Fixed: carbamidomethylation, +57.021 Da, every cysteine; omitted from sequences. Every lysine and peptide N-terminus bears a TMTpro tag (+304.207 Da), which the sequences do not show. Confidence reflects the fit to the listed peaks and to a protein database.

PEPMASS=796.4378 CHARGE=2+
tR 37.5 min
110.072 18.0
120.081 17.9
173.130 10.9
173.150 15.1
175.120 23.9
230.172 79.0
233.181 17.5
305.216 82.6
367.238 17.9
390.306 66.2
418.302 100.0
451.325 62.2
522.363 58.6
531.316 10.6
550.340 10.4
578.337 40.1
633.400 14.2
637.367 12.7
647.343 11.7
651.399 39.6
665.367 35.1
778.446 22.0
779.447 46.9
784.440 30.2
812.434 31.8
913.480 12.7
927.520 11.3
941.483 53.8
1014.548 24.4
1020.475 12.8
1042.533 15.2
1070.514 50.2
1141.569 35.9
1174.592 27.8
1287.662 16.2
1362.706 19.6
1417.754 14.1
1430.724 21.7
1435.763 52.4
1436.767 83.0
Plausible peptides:
1. ICSFEEAK - 99%
Error: +2.4 ppm; Matched intensity: 64%; Cleavages seen: 7 of 7; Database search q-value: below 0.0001; Taxon: Mus musculus; Neutral mass: 1590.861 Da
Peak labels:
mz,ion
120.081,immonium F
305.216,cleaved tag
390.306,a1
418.302,b1
451.325,y1
522.363,y2
550.340,a2
578.337,b2
633.400,y3-H2O
637.367,a3
647.343,b3-H2O
651.399,y3
665.367,b3
784.440,a4
812.434,b4
913.480,a5
927.520,y5
941.483,b5
1014.548,y6
1042.533,a6
1070.514,b6
1141.569,b7
1174.592,y7

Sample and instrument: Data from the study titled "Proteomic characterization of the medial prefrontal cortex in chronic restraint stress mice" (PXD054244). This sample is of Mus musculus origin. Sample conditions: material: medial prefrontal cortex. The digest was prepared with trypsin. Measurements were performed with Orbitrap Fusion Lumos as the instrument.